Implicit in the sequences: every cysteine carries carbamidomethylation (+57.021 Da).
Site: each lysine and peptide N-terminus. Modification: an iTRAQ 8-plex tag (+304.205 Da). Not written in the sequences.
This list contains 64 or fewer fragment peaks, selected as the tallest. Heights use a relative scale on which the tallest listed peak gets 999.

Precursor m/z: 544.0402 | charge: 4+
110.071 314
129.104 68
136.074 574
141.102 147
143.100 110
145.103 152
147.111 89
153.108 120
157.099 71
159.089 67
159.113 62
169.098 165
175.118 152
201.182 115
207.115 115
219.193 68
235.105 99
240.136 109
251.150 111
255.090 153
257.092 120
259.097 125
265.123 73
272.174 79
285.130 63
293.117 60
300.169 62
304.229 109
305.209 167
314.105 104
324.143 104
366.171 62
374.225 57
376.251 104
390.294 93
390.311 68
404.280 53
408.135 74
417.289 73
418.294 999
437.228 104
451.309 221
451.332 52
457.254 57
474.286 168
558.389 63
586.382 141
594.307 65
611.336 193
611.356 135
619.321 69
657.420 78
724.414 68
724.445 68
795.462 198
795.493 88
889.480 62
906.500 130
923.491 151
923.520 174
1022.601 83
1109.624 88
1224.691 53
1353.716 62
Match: LPAAYEDSVQALHWIR (firm)
Mods: only the fixed ones
Chemical formula: C93[13C]7H153N26[15N]O27
Calculated monoisotopic mass: 2172.1634 Da
Share of listed intensity explained: 65%
Backbone bonds with an ion: 13 of 15
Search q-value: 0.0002
Neutral mass: 2172.132 Da
Peak annotations:
110.071	imm H
136.074	imm Y
141.102	internal-PA-CO
159.089	imm W
169.098	internal-PA
175.118	y1
207.115	internal-AY-CO
235.105	internal-AY
240.136	internal-PAA
251.150	internal-LH
265.123	internal-YE-CO
272.174	internal-WI-CO
293.117	internal-YE
300.169	internal-WI
305.209	cleaved tag
324.143	internal-HW
390.294	a1
408.135	internal-YED
418.294	b1
437.228	internal-LHW
457.254	y3-NH3
474.286	y3
558.389	a3
586.382	b3
594.307	y4-NH3
611.336	y4
657.420	b4
724.414	y5
795.462	y6
906.500	y7-NH3
923.520	y7
1022.601	y8
1109.624	y9
1224.691	y10
1353.716	y11

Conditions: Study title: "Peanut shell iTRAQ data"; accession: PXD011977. Derived from Arachis hypogaea. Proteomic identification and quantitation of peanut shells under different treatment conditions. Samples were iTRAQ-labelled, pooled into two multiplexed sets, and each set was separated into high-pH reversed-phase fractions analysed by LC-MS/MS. The proteins underwent trypsin digestion. Which instrument? TripleTOF 5600.